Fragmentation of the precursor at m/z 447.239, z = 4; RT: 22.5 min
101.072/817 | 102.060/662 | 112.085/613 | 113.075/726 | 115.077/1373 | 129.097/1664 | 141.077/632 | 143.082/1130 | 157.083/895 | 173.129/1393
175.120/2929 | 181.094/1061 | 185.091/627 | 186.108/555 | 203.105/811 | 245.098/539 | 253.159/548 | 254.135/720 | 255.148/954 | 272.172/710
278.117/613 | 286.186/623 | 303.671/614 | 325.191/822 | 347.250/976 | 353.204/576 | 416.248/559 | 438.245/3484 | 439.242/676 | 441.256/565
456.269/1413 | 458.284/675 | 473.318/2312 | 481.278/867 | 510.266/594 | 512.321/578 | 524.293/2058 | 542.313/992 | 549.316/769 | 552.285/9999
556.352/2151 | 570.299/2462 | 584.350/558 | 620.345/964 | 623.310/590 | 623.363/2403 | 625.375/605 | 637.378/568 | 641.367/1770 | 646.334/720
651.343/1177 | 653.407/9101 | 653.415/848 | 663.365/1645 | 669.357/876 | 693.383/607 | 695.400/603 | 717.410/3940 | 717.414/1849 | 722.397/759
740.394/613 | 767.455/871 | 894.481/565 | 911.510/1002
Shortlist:
- EGLRNVAAGSNPM(+15.99)GIKR (strong)
Modified residues: oxidation on M13; Monoisotopic mass: 1784.9316 Da; Intensity explained: 50%; Bonds covered: 7 of 16; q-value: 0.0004; Source protein: Chaperonin GroEL 2 (groEL2, Q8NM64); Taxon: Corynebacterium glutamicum; Observed mass: 1784.927 Da; Order not shown by the fragments: E1-N5, A8-N11, G14-K16
Assignments:
101.072/817 "?" | 102.060/662 "?" | 112.085/613 "immonium R-NH3" | 113.075/726 "?" | 115.077/1373 "?" | 129.097/1664 "?" | 141.077/632 "?" | 143.082/1130 "?" | 157.083/895 "?" | 173.129/1393 "?"
175.120/2929 "y1" | 181.094/1061 "?" | 185.091/627 "?" | 186.108/555 "?" | 203.105/811 "?" | 245.098/539 "?" | 253.159/548 "?" | 254.135/720 "?" | 255.148/954 "?" | 272.172/710 "?"
278.117/613 "?" | 286.186/623 "y2-NH3" | 303.671/614 "?" | 325.191/822 "?" | 347.250/976 "?" | 353.204/576 "?" | 416.248/559 "?" | 438.245/3484 "b4-H2O" | 439.242/676 "?" | 441.256/565 "internal GLRN"
456.269/1413 "?" | 458.284/675 "?" | 473.318/2312 "y4" | 481.278/867 "?" | 510.266/594 "?" | 512.321/578 "?" | 524.293/2058 "?" | 542.313/992 "?" | 549.316/769 "?" | 552.285/9999 "b5-H2O"
556.352/2151 "y5-CH4SO" | 570.299/2462 "b5" | 584.350/558 "?" | 620.345/964 "y5" | 623.310/590 "?" | 623.363/2403 "?" | 625.375/605 "?" | 637.378/568 "?" | 641.367/1770 "a6" | 646.334/720 "?"
651.343/1177 "?" | 653.407/9101 "y6-CH4SO" | 653.415/848 "?" | 663.365/1645 "?" | 669.357/876 "b6" | 693.383/607 "?" | 695.400/603 "?" | 717.410/3940 "y6" | 717.414/1849 "?" | 722.397/759 "b7-H2O"
740.394/613 "b7" | 767.455/871 "?" | 894.481/565 "?" | 911.510/1002 "?"

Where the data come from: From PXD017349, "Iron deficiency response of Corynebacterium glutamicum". The specimen is from Corynebacterium glutamicum ATCC 13032. Sample conditions: strain: ATCC 13032; genotype: wild type; material: cells; medium: glucose minimal medium; time: late exponential phase; treatment: regular iron; dose: 36 µM iron. Proteolysis was carried out with trypsin. MS/MS acquired on TripleTOF 6600.